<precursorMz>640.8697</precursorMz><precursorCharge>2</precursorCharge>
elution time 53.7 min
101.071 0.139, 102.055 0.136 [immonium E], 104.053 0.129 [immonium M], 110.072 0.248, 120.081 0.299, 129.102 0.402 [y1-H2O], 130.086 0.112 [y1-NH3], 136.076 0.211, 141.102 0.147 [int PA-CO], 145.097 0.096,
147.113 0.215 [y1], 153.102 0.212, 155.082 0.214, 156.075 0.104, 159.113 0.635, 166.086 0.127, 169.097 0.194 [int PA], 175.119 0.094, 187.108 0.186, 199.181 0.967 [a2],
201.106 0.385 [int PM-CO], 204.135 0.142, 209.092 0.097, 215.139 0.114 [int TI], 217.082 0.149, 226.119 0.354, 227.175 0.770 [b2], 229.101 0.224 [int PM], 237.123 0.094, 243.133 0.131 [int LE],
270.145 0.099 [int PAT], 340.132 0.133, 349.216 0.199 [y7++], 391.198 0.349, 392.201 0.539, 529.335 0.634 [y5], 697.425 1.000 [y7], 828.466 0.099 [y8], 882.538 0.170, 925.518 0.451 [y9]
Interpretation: LLEPMPAPATIK
Posterior probability: 99%
Calculated mass: 1279.7210 Da
Error: +3.0 ppm
Backbone bonds with an ion: 6 of 11
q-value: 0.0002
Precursor neutral mass: 1279.725 Da
Termini: one end was not made by the enzyme
Order not shown by the fragments: P6-A7, P8-I11

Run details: The sample under study is from Drosophila melanogaster. Digestion enzyme: trypsin. The measurements used Q Exactive as the mass spectrometer and HCD for fragmentation.